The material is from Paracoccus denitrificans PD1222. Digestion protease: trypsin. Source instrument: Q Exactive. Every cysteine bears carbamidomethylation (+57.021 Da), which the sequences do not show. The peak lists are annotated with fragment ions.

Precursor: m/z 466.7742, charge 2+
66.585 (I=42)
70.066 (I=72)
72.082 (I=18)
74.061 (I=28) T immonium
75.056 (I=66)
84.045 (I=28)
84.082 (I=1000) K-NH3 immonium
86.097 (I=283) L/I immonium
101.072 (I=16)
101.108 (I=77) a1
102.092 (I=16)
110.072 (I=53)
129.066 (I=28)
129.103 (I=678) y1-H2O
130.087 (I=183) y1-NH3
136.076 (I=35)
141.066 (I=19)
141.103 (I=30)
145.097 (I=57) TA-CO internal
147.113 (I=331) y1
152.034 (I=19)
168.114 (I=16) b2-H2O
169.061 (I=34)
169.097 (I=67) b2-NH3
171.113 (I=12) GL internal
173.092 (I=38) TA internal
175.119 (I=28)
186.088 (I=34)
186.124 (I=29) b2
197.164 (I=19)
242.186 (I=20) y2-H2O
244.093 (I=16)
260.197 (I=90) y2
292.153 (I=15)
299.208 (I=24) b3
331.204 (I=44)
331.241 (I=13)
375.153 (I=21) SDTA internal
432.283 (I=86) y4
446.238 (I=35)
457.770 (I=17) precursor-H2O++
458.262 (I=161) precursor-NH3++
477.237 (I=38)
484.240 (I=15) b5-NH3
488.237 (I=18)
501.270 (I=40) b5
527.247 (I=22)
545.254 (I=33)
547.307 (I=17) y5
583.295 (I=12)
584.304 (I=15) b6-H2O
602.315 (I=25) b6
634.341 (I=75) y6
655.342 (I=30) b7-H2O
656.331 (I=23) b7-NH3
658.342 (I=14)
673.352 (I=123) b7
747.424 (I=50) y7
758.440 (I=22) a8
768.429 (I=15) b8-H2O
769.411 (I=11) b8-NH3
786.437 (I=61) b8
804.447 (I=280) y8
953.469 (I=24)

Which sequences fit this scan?
  KGLSDTALK 99%

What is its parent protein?
DNA-directed RNA polymerase subunit beta' (rpoC, A1B017), residues 778 to 786.

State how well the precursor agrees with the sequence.
The expected m/z is 466.7742, making the error 0.0 ppm.